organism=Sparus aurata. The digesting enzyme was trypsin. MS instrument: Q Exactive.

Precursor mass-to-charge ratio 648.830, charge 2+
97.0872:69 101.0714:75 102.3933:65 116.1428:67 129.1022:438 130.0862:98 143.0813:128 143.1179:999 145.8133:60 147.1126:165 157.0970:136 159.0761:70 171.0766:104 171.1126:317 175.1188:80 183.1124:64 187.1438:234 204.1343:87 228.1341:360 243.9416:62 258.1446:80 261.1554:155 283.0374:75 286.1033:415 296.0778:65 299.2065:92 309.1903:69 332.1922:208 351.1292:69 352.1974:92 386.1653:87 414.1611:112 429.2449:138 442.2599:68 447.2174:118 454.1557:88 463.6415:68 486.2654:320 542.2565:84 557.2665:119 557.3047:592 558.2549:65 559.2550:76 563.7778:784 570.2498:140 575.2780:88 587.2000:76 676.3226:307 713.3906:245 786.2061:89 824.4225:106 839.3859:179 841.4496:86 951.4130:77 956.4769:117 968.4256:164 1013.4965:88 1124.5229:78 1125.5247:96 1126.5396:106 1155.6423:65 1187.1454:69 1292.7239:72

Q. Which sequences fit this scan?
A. {"GIP(ox)GDQGVAGPAGGK": "90%"}

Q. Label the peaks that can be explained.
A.
143.1179 a2
563.7778 y13 2+
557.3047 y7
129.1022 y1-H2O
286.1033 int P(ox)GD
228.1341 int GVA
486.2654 y6
171.1126 b2
713.3906 y9
332.1922 y4
147.1126 y1
261.1554 y3
570.2498 int P(ox)GDQGV
429.2449 y5
157.0970 int GV
143.0813 int P(ox)G-CO
956.4769 y11
414.1611 int P(ox)GDQ
1126.5396 y13
824.4225 y10-NH3
171.0766 int P(ox)G
130.0862 y1-NH3
1013.4965 y12
204.1343 y2
841.4496 y10
101.0714 immonium Q

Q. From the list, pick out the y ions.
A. y1, y2, y3, y4, y5, y6, y7, y9, y10, y11, y12 and y13.

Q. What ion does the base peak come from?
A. Ion a2 is the peak at m/z 143.1179: the first 2 residues (GI), charge 1+, minus CO.